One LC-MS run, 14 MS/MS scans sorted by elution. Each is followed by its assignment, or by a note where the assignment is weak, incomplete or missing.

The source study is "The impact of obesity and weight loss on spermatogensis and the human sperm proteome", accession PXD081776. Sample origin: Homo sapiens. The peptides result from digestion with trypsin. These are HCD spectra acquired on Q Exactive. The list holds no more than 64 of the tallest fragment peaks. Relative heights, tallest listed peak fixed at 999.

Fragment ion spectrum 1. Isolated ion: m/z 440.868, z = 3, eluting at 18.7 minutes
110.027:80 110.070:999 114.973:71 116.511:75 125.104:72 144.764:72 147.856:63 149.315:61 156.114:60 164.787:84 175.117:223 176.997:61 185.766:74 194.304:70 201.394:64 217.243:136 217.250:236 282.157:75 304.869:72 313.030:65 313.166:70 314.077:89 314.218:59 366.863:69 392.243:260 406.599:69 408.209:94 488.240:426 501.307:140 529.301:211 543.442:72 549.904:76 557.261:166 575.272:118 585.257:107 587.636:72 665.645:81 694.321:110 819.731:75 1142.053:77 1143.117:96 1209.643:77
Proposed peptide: [TMTpro]-SHHS[Phospho]PSER (prob. 99%)
Modifications: a TMTpro tag on the N-terminus and phosphorylation on S4 | Protein match: Spermatogenesis-associated protein 31H1 (SPATA31H1, Q68DN1) | Species: Homo sapiens | Measured neutral mass: 1319.582 Da | Residues the ladder does not order: H3-S4, P5-E7
Peak identities:
m/z 110.070: imm(H)
m/z 175.117: y1
m/z 392.243: b1
m/z 408.209: parent-H3PO4 3+
m/z 488.240: y4
m/z 501.307: a2
m/z 529.301: b2
m/z 557.261: y5-H3PO4
m/z 694.321: y6-H3PO4

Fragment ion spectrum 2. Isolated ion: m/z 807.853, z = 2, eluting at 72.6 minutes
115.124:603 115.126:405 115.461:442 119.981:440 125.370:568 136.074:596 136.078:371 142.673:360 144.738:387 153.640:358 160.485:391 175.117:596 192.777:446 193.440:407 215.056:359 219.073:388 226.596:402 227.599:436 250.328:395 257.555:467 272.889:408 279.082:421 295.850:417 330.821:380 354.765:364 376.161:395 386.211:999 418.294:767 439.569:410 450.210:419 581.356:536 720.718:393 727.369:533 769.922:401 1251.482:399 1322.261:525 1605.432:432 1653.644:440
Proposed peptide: [TMTpro]-LYSQS[Phospho]SDGAM[Oxidation]R (prob. 35%) or [TMTpro]-LYS[Phospho]QSSDGAM[Oxidation]R (prob. 30%) or [TMTpro]-LYSQSS[Phospho]DGAM[Oxidation]R (prob. 20%)
The fragments leave the site open.
Protein match: Interferon-inducible GTPase 5 (IRGC, Q6NXR0) | Species: Homo sapiens | Measured neutral mass: 1613.691 Da
Peak identities, assuming the first:
m/z 136.074: imm(Y)
m/z 175.117: y1
m/z 376.161: y3-NH3
m/z 418.294: b1
m/z 450.210: y4
m/z 581.356: b2

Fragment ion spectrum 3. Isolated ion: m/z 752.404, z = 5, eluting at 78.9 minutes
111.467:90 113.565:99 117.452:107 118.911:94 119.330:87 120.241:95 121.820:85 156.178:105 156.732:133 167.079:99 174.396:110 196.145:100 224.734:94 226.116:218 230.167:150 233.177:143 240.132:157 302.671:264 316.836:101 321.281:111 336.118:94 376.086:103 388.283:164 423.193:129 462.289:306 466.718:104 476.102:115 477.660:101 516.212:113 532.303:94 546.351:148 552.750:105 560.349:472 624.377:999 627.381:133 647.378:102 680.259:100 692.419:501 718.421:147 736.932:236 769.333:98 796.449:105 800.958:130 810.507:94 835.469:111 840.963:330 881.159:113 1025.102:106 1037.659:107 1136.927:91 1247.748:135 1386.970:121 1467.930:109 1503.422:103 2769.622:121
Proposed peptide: [TMTpro]-DK[TMTpro]APVQPQQS[Phospho]PAAAPGGTDEK[TMTpro]PSGK[TMTpro] (prob. 90%)
Modifications: a TMTpro tag on the N-terminus, a TMTpro tag on K2, phosphorylation on S10, a TMTpro tag on K21 and a TMTpro tag on K25 | Protein match: 26S proteasome non-ATPase regulatory subunit 2 (PSMD2, Q13200) | Species: Homo sapiens | Measured neutral mass: 3756.984 Da | Residues the ladder does not order: D1-A3, P4-V5, P7-Q8, S10-A14, P15-D19, E20-K21, P22-K25
Peak identities:
m/z 226.116: int(APG)
m/z 240.132: int(PAA)
m/z 462.289: b3 2+
m/z 560.349: b5 2+
m/z 624.377: b6 2+
m/z 627.381: y6 2+
m/z 692.419: y4
m/z 736.932: b8 2+
m/z 800.958: b9 2+
m/z 835.469: b10-H3PO4 2+
m/z 840.963: y11 2+
m/z 1247.748: b6

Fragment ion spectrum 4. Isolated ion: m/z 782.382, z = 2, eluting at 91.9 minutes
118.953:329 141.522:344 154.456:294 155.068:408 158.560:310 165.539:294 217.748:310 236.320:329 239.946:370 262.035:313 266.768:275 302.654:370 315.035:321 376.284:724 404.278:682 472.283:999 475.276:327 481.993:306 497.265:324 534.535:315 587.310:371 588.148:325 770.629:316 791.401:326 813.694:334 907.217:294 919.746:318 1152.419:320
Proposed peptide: [TMTpro]-VPPS[Phospho]PDDLPSR (prob. 90%)
Modifications: a TMTpro tag on the N-terminus and phosphorylation on S4 | Protein match: Synaptotagmin-like protein 1 (SYTL1, Q8IYJ3) | Species: Homo sapiens | Measured neutral mass: 1562.749 Da | Residues the ladder does not order: P2-D6, L8-R11
Peak identities:
m/z 376.284: a1
m/z 404.278: b1
m/z 472.283: y4
m/z 587.310: y5

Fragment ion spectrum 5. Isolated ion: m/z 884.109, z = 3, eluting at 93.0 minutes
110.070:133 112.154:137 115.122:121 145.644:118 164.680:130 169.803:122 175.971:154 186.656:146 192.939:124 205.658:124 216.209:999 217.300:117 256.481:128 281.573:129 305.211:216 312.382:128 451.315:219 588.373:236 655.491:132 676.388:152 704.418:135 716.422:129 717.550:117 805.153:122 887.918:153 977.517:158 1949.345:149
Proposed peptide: [TMTpro]-AIGSASEGAQSS[Phospho]LQEVYHK[TMTpro] (prob. 20%) or [TMTpro]-AIGSASEGAQS[Phospho]SLQEVYHK[TMTpro] (prob. 20%) or [TMTpro]-AIGSASEGAQSSLQEVY[Phospho]HK[TMTpro] (prob. 15%)
The fragments leave the site open.
Measured neutral mass: 2649.305 Da
Peak identities, assuming the first:
m/z 110.070: imm(H)
m/z 451.315: y1
m/z 588.373: y2
m/z 704.418: b5
m/z 977.517: b8

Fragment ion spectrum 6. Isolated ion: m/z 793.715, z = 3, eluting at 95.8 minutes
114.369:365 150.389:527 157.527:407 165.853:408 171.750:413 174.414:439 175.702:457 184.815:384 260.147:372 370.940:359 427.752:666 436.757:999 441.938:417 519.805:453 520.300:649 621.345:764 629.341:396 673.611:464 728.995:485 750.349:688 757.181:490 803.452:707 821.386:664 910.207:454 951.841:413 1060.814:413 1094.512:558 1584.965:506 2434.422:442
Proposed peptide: [TMTpro]-SQTLS[Phospho]PVTSSSVASQSC[Carbamidomethyl]LR (prob. 85%)
Modifications: a TMTpro tag on the N-terminus, phosphorylation on S5 and carbamidomethylation on C17 | Protein match: Coiled-coil domain-containing protein 27 (CCDC27, Q2M243) | Species: Homo sapiens | Measured neutral mass: 2378.123 Da | Residues the ladder does not order: S1-Q2, L4-S9, S10-V12, S14-R19
Peak identities:
m/z 520.300: b2
m/z 621.345: b3
m/z 750.349: y6
m/z 803.452: b5-H3PO4
m/z 821.386: y7
m/z 1094.512: y10

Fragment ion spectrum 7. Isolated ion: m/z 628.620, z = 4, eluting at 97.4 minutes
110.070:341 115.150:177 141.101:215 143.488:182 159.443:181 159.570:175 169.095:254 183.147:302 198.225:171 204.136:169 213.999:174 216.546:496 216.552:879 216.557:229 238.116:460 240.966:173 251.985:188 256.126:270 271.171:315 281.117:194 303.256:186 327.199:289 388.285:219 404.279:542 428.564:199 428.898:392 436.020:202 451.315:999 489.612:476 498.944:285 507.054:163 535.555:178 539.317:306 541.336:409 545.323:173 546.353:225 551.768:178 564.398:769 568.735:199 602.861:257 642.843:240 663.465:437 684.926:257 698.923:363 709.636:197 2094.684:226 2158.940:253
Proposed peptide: [TMTpro]-VHSS[Phospho]GK[TMTpro]PIPASVVLK[TMTpro] (prob. 50%) or [TMTpro]-VHS[Phospho]SGK[TMTpro]PIPASVVLK[TMTpro] (prob. 40%)
The fragments leave the site open.
Protein match: A-kinase anchor protein 4 (AKAP4, Q5JQC9) | Species: Homo sapiens | Measured neutral mass: 2510.451 Da
Peak identities, assuming the first:
m/z 110.070: imm(H)
m/z 238.116: int(PAS-H2O)
m/z 256.126: int(PAS)
m/z 271.171: b2 2+
m/z 404.279: b1
m/z 428.898: b6 3+
m/z 451.315: y1
m/z 498.944: b8 3+
m/z 541.336: b2
m/z 564.398: y2
m/z 642.843: b6 2+
m/z 663.465: y3
m/z 698.923: b8-H3PO4 2+

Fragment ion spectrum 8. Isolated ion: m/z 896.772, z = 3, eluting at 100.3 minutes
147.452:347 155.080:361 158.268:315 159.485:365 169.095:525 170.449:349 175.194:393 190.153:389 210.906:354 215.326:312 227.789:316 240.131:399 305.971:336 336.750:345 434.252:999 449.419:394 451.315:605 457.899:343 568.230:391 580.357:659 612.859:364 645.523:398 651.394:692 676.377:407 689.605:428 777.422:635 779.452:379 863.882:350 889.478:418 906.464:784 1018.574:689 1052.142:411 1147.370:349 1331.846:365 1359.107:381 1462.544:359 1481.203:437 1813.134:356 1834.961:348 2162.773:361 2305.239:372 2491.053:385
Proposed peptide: [TMTpro]-ELETEPGS[Phospho]QTDVPAAGAAEK[TMTpro] (prob. 75%) or [TMTpro]-ELETEPGSQT[Phospho]DVPAAGAAEK[TMTpro] (prob. 15%)
The fragments leave the site open.
Protein match: Dynein axonemal intermediate chain 1 (DNAI1, Q9UI46) | Species: Homo sapiens | Measured neutral mass: 2687.294 Da
Peak identities, assuming the first:
m/z 240.131: int(PAA)
m/z 434.252: b1
m/z 451.315: y1
m/z 580.357: y2
m/z 651.394: y3
m/z 676.377: b3
m/z 777.422: b4
m/z 779.452: y5
m/z 906.464: b5
m/z 1018.574: y8

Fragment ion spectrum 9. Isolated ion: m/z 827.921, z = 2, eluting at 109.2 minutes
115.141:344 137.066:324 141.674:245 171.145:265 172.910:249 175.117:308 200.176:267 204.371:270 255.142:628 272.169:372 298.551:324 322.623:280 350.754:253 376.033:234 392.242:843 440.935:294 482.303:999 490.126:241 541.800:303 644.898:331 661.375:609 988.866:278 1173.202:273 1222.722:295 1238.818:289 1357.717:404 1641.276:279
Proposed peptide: [TMTpro]-SPTAPFTS[Phospho]PLPR (prob. 80%) or [TMTpro]-SPTAPFT[Phospho]SPLPR (prob. 10%)
The fragments leave the site open.
Protein match: Peroxisomal membrane protein 11C (PEX11G, Q96HA9) | Species: Homo sapiens | Measured neutral mass: 1653.827 Da
Peak identities, assuming the first:
m/z 175.117: y1
m/z 255.142: y2-NH3
m/z 272.169: y2
m/z 392.242: b1
m/z 482.303: y4
m/z 661.375: b4

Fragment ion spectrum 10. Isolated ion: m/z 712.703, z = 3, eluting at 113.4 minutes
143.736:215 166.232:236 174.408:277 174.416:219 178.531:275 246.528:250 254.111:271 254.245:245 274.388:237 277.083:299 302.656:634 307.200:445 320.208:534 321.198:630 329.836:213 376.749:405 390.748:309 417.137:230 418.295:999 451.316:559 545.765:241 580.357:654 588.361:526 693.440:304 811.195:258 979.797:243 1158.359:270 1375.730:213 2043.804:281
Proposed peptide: [TMTpro]-ITS[Phospho]PLM[Oxidation]EPSSIEK[TMTpro] (prob. 85%) or [TMTpro]-IT[Phospho]SPLM[Oxidation]EPSSIEK[TMTpro] (prob. 5%)
The fragments leave the site open.
Modifications: a TMTpro tag on the N-terminus, phosphorylation on S3, oxidation on M6 and a TMTpro tag on K13 | Protein match: Proteasome subunit alpha type-5 (PSMA5, P28066) | Species: Homo sapiens | Measured neutral mass: 2135.087 Da | Residues the ladder does not order: T2-S10
Peak identities, assuming the first:
m/z 418.295: b1
m/z 451.316: y1
m/z 580.357: y2
m/z 588.361: b3-H3PO4
m/z 693.440: y3

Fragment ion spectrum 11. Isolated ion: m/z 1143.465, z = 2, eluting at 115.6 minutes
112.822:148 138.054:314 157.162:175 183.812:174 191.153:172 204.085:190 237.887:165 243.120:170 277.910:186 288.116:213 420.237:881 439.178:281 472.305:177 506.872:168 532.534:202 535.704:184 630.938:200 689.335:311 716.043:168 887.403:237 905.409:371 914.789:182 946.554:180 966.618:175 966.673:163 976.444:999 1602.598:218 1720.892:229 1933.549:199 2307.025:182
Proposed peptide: [TMTpro]-DPGDSEAPTEEEES[Phospho]EALP (prob. 40%) or [TMTpro]-DPGDSEAPT[Phospho]EEEESEALP (prob. 20%)
The fragments leave the site open.
Measured neutral mass: 2284.915 Da
Peak identities, assuming the first:
m/z 420.237: b1
m/z 689.335: b4
m/z 887.403: b6-H2O
m/z 905.409: b6
m/z 976.444: b7

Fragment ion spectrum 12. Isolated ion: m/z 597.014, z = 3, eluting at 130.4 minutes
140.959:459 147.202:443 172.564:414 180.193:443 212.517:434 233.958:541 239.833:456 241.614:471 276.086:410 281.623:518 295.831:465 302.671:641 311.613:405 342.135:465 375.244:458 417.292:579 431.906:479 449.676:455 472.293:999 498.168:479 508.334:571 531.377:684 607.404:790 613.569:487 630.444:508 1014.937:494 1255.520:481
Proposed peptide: [TMTpro]-LLIIGNS[Phospho]SVGK[TMTpro] (prob. 15%) or [TMTpro]-LLIIGNSS[Phospho]VGK[TMTpro] (prob. 10%) or [TMTpro]-LLLIGNSS[Phospho]VGK[TMTpro] (prob. 10%) or [TMTpro]-ILIIGNSS[Phospho]VGK[TMTpro] (prob. 10%)
Measured neutral mass: 1788.020 Da
Peak identities, assuming the first:
m/z 508.334: y2
m/z 531.377: b2
m/z 607.404: y3

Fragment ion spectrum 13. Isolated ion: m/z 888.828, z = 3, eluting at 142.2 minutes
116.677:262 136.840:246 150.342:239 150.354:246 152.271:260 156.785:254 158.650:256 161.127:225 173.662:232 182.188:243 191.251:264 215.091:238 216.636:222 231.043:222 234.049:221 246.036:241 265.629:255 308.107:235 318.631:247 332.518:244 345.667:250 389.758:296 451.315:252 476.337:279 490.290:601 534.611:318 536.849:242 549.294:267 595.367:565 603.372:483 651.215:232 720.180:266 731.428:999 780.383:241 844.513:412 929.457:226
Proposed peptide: [TMTpro]-GQIQLLQPPATS[Phospho]PLLQGSK[TMTpro] (prob. 75%) or [TMTpro]-GQIQLLQPPAT[Phospho]SPLLQGSK[TMTpro] (prob. 15%)
The fragments leave the site open.
Protein match: Spermatogenesis-associated protein 32 (SPATA32, Q96LK8) | Species: Homo sapiens | Measured neutral mass: 2663.462 Da
Peak identities, assuming the first:
m/z 451.315: y1
m/z 490.290: b2
m/z 595.367: y3
m/z 603.372: b3
m/z 731.428: b4
m/z 844.513: b5

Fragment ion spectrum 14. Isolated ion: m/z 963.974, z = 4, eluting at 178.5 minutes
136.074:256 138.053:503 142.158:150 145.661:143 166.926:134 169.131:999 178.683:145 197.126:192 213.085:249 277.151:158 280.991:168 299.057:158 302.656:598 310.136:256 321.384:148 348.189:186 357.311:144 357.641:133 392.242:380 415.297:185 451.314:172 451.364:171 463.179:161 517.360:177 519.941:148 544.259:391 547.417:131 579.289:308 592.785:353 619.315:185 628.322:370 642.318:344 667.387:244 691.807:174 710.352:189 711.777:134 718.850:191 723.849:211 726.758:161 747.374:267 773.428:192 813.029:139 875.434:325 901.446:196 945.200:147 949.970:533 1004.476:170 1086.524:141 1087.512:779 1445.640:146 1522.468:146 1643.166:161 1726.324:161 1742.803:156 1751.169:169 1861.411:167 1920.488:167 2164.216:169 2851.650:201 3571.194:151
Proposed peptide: [TMTpro]-SPEEGAET[Phospho]PVYLALLPPDAEGPHGQFVSEK[TMTpro] (prob. 90%)
Modifications: a TMTpro tag on the N-terminus, phosphorylation on T8 and a TMTpro tag on K30 | Protein match: Carbonyl reductase [NADPH] 1 (CBR1, P16152) | Species: Homo sapiens | Measured neutral mass: 3851.867 Da | Residues the ladder does not order: P2-E4, G5-A6, T8-L15, P17-V27, S28-E29
Peak identities:
m/z 136.074: imm(Y)
m/z 310.136: int(PPD)
m/z 348.189: int(YLA)
m/z 392.242: b1
m/z 451.314: y1
m/z 667.387: y3
m/z 747.374: b4
m/z 875.434: b6
m/z 901.446: y14 2+
m/z 949.970: y15 2+
m/z 1004.476: b7
m/z 1087.512: b8-H3PO4